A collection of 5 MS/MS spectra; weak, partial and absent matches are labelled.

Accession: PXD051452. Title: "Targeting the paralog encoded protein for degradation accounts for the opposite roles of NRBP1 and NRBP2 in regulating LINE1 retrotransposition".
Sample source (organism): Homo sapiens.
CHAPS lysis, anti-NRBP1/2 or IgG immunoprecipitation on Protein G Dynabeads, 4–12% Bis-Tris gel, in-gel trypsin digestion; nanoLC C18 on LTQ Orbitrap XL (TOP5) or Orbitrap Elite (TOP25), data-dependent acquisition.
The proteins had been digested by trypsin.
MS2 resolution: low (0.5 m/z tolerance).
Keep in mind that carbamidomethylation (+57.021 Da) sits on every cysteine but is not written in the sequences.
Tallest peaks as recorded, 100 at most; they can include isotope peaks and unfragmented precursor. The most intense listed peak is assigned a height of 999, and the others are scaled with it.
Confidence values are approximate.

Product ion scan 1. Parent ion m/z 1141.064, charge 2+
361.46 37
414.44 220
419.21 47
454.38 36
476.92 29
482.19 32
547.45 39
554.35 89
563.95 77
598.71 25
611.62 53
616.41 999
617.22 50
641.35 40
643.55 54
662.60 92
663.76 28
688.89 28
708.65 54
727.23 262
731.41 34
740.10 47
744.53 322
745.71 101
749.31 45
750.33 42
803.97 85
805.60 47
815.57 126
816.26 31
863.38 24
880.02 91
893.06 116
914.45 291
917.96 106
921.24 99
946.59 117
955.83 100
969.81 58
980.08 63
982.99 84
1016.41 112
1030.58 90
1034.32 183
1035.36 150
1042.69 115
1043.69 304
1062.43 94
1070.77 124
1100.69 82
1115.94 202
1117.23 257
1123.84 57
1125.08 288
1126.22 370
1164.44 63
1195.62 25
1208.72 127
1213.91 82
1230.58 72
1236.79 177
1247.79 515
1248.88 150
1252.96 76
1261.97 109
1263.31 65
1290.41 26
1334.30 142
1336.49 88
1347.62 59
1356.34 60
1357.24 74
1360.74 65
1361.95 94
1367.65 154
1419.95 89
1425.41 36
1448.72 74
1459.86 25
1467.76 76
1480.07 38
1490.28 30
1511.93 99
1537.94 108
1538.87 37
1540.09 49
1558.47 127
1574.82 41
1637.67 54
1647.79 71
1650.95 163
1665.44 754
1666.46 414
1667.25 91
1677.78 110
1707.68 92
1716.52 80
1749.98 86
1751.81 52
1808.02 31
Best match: M[Dioxidation]LIAM[Oxidation]VDVIFADVAQPDQTR
Estimated probability: 90%
Interpreted peaks: 616.41 is y5 | 617.22 is y5 M+1 | 744.53 is y6 | 745.71 is y6 M+1 | 815.57 is y7 | 914.45 is y8 | 921.24 is b8 | 946.59 is y17^2+ | 1016.41 is b9-H2O | 1034.32 is b9 | 1035.36 is b9 M+1 | 1100.69 is y10 | 1230.58 is y11-NH3 | 1247.79 is y11 | 1248.88 is y11 M+1 | 1360.74 is y12 | 1367.65 is b12 | 1448.72 is b13-H2O | 1459.86 is y13 | 1537.94 is b14 | 1538.87 is b14 M+1 | 1574.82 is y14 | 1647.79 is b15-H2O

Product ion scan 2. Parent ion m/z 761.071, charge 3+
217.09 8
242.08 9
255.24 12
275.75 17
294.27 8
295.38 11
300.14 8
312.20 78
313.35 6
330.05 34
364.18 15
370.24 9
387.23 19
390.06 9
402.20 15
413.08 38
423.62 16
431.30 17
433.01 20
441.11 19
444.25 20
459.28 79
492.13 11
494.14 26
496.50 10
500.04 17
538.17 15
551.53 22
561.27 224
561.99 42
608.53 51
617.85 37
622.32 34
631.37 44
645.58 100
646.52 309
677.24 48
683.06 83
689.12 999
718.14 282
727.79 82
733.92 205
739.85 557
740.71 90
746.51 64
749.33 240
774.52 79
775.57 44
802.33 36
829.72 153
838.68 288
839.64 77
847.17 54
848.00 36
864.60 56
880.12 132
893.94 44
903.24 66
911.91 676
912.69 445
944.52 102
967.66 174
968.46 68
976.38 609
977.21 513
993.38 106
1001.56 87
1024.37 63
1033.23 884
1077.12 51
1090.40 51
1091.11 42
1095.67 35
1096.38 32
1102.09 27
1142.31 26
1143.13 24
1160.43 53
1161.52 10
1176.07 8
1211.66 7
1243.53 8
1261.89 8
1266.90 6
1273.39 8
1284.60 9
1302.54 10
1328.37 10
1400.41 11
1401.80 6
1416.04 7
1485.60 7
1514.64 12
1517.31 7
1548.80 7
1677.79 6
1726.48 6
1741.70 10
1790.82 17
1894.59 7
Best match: TDLEM[Oxidation]QIE[Methyl]GLKEELAYLKK
Estimated probability: 90%
Interpreted peaks: 330.05 is b3 | 459.28 is b4 | 561.27 is y9^2+ | 617.85 is y10^2+ | 622.32 is y5 | 646.52 is y11^2+ | 683.06 is y17-H2O^3+ | 689.12 is y17^3+ | 718.14 is y12^2+ | 727.79 is y18^3+ | 733.92 is b6 | 774.52 is y13^2+ | 838.68 is y14^2+ | 847.17 is b7 | 848.00 is b7 M+1 | 864.60 is y7 | 911.91 is y15^2+ | 967.66 is y16-H2O^2+ | 976.38 is y16^2+ | 993.38 is y8 | 1033.23 is y17^2+ | 1090.40 is y18^2+ | 1142.31 is b10-H2O | 1143.13 is b10-H2O M+1 | 1160.43 is b10 | 1161.52 is b10 M+1

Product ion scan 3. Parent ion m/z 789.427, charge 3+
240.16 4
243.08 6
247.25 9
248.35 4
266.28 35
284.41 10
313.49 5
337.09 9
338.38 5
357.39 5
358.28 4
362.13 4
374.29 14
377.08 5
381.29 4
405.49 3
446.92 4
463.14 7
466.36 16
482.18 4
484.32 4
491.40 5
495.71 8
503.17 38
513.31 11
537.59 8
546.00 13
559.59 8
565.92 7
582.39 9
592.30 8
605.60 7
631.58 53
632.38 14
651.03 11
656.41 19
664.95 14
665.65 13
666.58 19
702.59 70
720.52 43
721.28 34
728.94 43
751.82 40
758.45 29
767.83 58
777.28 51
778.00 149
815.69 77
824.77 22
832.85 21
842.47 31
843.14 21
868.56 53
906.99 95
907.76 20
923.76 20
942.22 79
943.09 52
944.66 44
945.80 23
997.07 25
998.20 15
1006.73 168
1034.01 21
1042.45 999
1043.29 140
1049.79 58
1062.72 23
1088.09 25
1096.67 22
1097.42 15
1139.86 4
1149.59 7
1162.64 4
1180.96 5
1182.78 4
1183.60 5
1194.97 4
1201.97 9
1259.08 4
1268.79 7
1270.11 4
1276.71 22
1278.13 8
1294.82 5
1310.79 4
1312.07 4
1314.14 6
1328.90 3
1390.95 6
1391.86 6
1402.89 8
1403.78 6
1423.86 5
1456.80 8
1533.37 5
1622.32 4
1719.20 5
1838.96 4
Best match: [Acetyl]-LKAEAELLQQQKELAQEQAR
Estimated probability: 85%
Interpreted peaks: 266.28 is b2-H2O | 631.58 is y5 | 632.38 is y5 M+1 | 702.59 is y6 | 728.94 is y12^2+ | 767.83 is b13-H2O^2+ | 815.69 is y7 | 868.56 is b15^2+ | 923.76 is b16-H2O^2+ | 942.22 is y16^2+ | 944.66 is y8 | 945.80 is y8 M+1 | 1006.73 is y17^2+ | 1042.45 is y18^2+ | 1096.67 is b19^2+

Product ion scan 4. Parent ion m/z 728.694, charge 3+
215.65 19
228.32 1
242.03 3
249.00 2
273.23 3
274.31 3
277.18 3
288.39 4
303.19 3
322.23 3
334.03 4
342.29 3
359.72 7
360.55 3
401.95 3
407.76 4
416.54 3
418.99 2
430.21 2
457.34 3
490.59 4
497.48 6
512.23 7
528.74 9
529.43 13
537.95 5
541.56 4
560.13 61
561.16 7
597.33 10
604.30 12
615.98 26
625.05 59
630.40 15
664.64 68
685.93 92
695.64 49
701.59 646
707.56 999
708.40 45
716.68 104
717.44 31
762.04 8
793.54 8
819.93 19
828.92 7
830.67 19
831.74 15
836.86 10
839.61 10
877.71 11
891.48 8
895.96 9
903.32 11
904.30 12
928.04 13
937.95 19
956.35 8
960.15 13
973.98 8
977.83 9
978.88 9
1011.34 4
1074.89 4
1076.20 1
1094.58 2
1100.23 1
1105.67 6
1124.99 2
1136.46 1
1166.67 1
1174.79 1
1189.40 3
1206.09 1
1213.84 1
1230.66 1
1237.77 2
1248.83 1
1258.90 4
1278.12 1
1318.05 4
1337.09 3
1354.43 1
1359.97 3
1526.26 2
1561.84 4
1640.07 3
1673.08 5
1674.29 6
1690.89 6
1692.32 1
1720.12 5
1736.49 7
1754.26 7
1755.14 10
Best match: ETM[Oxidation]Q[Deamidated]SLNDRLASYLDRVR
Estimated probability: 40%
Other candidates: ETM[Oxidation]QSLN[Deamidated]DRLASYLDRVR (10%)
The site of the modification is ambiguous.
Interpreted peaks for the first candidate: 560.13 is y14^3+ | 615.98 is y10-H2O^2+ | 625.05 is y10^2+ | 685.93 is y17^3+ | 707.56 is b6 | 708.40 is b6 M+1

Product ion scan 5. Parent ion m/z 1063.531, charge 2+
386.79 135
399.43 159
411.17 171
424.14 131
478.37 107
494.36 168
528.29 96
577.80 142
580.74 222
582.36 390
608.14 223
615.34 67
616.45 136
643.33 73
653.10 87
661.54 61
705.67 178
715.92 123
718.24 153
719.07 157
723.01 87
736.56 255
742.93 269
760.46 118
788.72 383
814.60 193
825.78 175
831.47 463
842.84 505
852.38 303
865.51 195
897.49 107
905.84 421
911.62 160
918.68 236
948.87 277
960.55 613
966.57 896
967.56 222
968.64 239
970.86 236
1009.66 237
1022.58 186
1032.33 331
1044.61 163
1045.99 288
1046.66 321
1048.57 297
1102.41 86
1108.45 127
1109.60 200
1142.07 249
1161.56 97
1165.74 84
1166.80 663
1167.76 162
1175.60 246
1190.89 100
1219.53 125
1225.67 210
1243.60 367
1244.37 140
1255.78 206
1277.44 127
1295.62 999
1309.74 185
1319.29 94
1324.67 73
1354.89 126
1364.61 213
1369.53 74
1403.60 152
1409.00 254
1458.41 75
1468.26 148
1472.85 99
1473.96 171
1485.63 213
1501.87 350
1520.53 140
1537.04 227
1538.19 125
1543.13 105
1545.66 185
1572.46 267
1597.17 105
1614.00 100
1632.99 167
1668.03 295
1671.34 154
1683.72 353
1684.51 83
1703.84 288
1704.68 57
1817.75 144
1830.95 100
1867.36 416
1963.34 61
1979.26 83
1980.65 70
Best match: ADLE[Methyl]M[Oxidation]QIESLTEELAYLK
Estimated probability: 75%
Other candidates: AD[Methyl]LEM[Oxidation]QIESLTEELAYLK (10%)
The site of the modification is ambiguous.
Interpreted peaks for the first candidate: 494.36 is y4 | 718.24 is b6 | 736.56 is y6 | 814.60 is b7-NH3 | 831.47 is b7 | 842.84 is y14^2+ | 865.51 is y7 | 960.55 is b8 | 966.57 is y8 | 967.56 is y8 M+1 | 970.86 is y16^2+ | 1166.80 is y10 | 1167.76 is y10 M+1 | 1243.60 is b11-H2O | 1295.62 is y11 | 1409.00 is y12 | 1501.87 is b13-H2O | 1537.04 is y13 | 1538.19 is y13 M+1 | 1632.99 is b14 | 1683.72 is y14 | 1703.84 is b15 | 1704.68 is b15 M+1